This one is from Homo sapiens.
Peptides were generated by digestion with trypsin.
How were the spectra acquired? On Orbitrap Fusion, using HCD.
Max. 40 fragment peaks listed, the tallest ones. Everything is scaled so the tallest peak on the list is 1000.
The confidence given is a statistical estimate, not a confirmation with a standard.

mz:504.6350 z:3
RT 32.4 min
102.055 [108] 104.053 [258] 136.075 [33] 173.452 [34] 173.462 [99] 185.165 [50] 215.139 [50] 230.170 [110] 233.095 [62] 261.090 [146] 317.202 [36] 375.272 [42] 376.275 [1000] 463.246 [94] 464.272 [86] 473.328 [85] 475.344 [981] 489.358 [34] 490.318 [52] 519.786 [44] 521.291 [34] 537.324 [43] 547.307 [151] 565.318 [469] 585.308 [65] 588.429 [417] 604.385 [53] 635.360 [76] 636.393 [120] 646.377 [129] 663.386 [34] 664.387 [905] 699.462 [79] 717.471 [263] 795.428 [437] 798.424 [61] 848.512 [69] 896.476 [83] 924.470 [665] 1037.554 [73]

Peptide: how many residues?
A total of 9 residues.

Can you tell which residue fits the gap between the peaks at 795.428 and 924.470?
That is a gap of 129.042, so it matches glutamate (E) (residue mass 129.043).

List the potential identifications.
(tmt)-SFTVMELVK(tmt)
How sure: almost certain, 99%

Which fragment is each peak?
102.055 = imm(E) | 104.053 = imm(M) | 230.170 = whole tag | 233.095 = internal ME-CO | 261.090 = internal ME | 317.202 = b1 | 376.275 = y1 | 464.272 = b2 | 475.344 = y2 | 537.324 = a3 | 547.307 = b3-H2O | 565.318 = b3 | 588.429 = y3 | 636.393 = a4 | 646.377 = b4-H2O | 664.387 = b4 | 699.462 = y4-H2O | 717.471 = y4 | 795.428 = b5 | 848.512 = y5 | 896.476 = a6 | 924.470 = b6 | 1037.554 = b7

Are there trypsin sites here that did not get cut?
There are none.

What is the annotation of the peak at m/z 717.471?
The peak at m/z 717.471 belongs to y4, i.e. the last 4 residues (ELVK), charge 1+.